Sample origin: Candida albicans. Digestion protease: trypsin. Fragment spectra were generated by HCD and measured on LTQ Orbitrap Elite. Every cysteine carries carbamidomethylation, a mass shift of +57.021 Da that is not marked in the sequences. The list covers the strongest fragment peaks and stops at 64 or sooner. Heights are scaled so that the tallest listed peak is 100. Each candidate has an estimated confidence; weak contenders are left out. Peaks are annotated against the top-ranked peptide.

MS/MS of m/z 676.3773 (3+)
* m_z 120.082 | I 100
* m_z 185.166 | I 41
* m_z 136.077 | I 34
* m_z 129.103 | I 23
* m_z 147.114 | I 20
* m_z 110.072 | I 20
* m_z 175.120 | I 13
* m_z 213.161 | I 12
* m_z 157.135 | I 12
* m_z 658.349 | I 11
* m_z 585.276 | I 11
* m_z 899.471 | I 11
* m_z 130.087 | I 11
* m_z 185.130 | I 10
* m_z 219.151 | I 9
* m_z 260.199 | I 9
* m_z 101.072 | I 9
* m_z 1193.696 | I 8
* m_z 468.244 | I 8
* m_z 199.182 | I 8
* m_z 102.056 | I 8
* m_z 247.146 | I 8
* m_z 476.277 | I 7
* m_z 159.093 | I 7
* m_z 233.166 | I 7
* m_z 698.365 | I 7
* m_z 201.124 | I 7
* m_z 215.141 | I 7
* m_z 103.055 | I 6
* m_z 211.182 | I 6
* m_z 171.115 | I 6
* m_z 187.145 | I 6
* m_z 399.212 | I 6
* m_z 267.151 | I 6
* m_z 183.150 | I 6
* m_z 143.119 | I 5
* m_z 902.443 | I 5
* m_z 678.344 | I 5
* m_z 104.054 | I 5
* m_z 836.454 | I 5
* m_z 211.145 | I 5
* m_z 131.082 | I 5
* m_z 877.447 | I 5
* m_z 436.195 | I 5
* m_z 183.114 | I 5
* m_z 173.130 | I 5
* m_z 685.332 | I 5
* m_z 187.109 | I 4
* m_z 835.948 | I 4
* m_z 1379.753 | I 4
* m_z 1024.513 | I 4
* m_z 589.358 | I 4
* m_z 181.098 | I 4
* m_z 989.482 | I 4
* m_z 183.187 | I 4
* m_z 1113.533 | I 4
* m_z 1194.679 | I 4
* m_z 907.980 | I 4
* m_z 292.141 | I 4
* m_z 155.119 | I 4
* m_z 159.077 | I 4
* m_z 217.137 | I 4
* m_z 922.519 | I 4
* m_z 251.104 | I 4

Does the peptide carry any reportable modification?
No, there is none to report.

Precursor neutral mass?
Subtract 1.00728 from the m/z and multiply the result by 3: 2026.110 Da.

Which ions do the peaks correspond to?
147.114 y1 +K, 260.199 y2 +I, 476.277 y4 +SE, 589.358 y5 +I, 922.519 y8 +GYI, 1193.696 y11 +GTI, 1379.753 y12 +W, 835.948 y15²⁺ +PGH, 907.980 y17²⁺ +GS, 213.161 b2 +VI, 129.103 y1-H2O, 130.087 y1-NH3, 899.471 y17-NH3²⁺, 185.166 a2, 292.141 internal PGH, 102.056 imm. E, 110.072 imm. H, 136.077 imm. Y, 159.093 imm. W, 836.454 y15²⁺ M+1

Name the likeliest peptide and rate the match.
VIGSPGHWGTIGYIISEIK
Chance of being right: 0.90
Could also be: n/a

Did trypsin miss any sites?
No site was missed.

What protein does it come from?
Peptide hydrolase (APE3, A0A1D8PI95), residues 119 to 137.

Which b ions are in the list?
b2.

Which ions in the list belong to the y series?
y1, y2, y4, y5, y8, y11, y12, y15 and y17.